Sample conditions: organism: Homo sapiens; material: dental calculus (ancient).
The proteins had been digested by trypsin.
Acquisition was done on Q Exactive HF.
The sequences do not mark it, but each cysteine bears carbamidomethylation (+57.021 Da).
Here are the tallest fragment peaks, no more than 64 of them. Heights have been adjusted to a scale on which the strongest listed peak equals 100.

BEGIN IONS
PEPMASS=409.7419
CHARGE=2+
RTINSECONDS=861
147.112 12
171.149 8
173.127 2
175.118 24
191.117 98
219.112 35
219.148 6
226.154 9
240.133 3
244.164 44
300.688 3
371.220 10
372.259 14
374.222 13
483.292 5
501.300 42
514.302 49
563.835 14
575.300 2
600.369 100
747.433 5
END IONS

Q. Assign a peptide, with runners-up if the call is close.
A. AFVEKPK - 99%

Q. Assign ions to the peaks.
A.
y(5)	600.369
a(2)	191.117
y(2)	244.164
y(4)	501.300
b(2)	219.112
y(3)	372.259
y(6)++	374.222
y(1)	147.112
y(2)-H2O	226.154
y(4)-H2O	483.292
y(6)	747.433
y(5)++	300.688

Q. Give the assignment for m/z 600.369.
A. The annotation at m/z 600.369 is y(5), which stands for the last 5 residues (VEKPK), charge 1+.

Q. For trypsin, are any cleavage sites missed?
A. No missed sites.